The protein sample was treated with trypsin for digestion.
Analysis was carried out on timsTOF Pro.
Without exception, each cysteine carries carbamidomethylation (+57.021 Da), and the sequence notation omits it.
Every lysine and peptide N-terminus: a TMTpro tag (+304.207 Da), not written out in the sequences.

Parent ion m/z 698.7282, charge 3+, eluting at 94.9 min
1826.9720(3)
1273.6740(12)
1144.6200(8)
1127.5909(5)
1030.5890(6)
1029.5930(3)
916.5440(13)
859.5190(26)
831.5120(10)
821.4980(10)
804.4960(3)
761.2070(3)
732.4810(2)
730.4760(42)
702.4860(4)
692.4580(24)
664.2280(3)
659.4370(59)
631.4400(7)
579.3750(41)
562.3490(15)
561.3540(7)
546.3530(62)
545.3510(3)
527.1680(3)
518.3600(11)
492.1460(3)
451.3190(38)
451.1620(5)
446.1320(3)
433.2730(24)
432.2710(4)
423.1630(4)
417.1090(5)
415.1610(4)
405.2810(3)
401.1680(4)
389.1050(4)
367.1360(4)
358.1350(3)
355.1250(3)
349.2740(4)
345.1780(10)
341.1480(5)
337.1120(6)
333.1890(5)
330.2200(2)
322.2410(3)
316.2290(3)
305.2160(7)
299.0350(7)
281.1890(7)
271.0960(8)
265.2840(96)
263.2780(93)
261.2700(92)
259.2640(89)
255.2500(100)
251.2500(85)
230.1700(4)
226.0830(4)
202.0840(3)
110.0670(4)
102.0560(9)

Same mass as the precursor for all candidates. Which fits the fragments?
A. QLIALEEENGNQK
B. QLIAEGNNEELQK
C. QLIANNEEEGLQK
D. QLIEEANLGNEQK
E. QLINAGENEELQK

B, namely QLIAEGNNEELQK.

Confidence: 99%
Fragment matches: 451.32 y(1), 579.38 y(2), 692.46 y(3), 821.50 y(4), 433.27 b(1), 546.35 b(2), 659.44 b(3), 730.48 b(4), 859.52 b(5), 916.54 b(6), 1030.59 b(7), 1144.62 b(8), 1273.67 b(9), 562.35 y(2)-NH3, 1127.59 b(8)-NH3, 405.28 a(1), 518.36 a(2), 631.44 a(3), 702.49 a(4), 358.14 int NNE, 102.06 immonium E, 305.22 cleaved tag